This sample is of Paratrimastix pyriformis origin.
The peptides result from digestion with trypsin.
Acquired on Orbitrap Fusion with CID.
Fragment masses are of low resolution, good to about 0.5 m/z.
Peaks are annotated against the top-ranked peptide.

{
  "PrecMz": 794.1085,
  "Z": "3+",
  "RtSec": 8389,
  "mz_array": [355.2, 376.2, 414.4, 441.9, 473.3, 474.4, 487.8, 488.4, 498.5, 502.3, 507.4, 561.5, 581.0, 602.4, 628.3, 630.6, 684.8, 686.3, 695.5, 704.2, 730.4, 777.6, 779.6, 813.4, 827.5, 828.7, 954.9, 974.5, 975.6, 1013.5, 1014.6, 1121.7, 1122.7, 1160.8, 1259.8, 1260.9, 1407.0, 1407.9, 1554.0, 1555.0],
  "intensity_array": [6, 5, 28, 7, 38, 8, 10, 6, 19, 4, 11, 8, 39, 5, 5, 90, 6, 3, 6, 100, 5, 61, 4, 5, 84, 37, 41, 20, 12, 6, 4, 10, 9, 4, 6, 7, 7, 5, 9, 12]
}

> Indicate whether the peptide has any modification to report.
Yes, the peptide has a TMT 6/10/11-plex tag on the N-terminus and a TMT 6/10/11-plex tag on K18.

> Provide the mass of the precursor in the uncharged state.
2379.304 Da, which is the difference m/z − 1.00728 multiplied by 3.

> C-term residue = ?
Lysine (K).

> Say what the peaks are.
y1 (376.2); y5++ (414.4); y2 (473.3); y2 13C (474.4); y6++ (487.8); b9-H2O++ (498.5); b9++ (507.4); y7++ (561.5); b10++ (581.0); y3 (602.4); b5 (628.3); b11++ (630.6); y9++ (684.8); b12++ (704.2); y4 (730.4); b13++ (777.6); b7 (813.4); y5 (827.5); b16++ (954.9); y6 (974.5); y6 13C (975.6); b9 (1013.5); b9 13C (1014.6); y7 (1121.7); y7 13C (1122.7); b10 (1160.8); b11 (1259.8); b12 (1407.0); b12 13C (1407.9); b13 (1554.0)

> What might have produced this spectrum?
- (tmt)-AANAAGQSIFVFFPQEPK(tmt): 99%

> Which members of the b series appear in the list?
b5, b7, b9, b10, b11, b12, b13 and b16.